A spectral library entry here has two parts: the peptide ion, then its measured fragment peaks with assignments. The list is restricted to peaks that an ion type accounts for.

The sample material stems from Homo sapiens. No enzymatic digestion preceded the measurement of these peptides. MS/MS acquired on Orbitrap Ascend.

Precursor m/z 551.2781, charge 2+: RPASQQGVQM
150.058 6 y1
228.135 5 int VQ
254.162 9 b2
260.106 39 y2-H2O
261.091 19 y2-NH3
278.118 14 y2
334.679 4 b6++
404.211 5 b8-NH3++
412.722 10 b8++
476.752 12 b9++
540.291 8 b5
668.347 13 b6
708.345 6 b7-NH3
725.369 99 b7
796.440 46 a8
824.439 100 b8
952.497 22 b9
P(correct): 99%

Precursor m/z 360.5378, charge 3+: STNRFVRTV
120.081 7 imm F
161.093 4 a2
201.124 3 y2-H2O
219.134 3 y2
372.200 4 int TNR
375.235 13 y3
437.257 4 y7-H2O++
437.751 5 y7-NH3++
474.304 10 y4
517.290 3 int NRFV
621.372 17 y5
777.473 9 y6
891.516 100 y7
974.554 9 y8-H2O
992.564 79 y8
P(correct): 99%

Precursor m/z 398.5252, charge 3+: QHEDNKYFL
110.072 16 imm H
132.102 29 y1
136.076 95 imm Y
248.115 31 b2-H2O
249.099 100 b2-NH3
279.170 12 y2
378.139 19 b3-NH3
449.198 11 b7-H2O++
449.689 16 b7-NH3++
492.184 15 b4-H2O
493.170 24 b4-NH3
606.227 16 b5-H2O
607.211 33 b5-NH3
624.241 14 b5
734.321 12 b6-H2O
735.305 20 b6-NH3
752.333 12 b6
898.375 15 b7-NH3
1044.452 32 b8-H2O
P(correct): 99%

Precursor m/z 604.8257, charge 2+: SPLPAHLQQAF
110.071 42 imm H
120.081 88 imm F
157.097 34 a2
166.086 47 y1
185.092 24 b2
237.124 17 y2
298.177 26 b3
419.242 15 int LPAH
486.768 20 b9++
675.359 24 int PAHLQQ
844.468 30 b8
894.450 24 y8-NH3
911.478 100 y8
972.529 24 b9
1043.558 21 b10
P(correct): 99%

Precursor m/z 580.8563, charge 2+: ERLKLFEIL
120.081 22 imm F
132.102 2 y1
227.175 2 y2-H2O
245.186 4 y2
286.152 3 b2
311.705 2 b5-H2O++
390.203 3 int LFE
506.306 3 b8-H2O++
571.854 3 precursor-H2O++
640.415 4 b5
759.485 3 a6
787.481 9 b6
888.528 8 a7
916.526 33 b7
1001.615 33 a8
1029.610 24 b8
1160.709 100 precursor
P(correct): 95%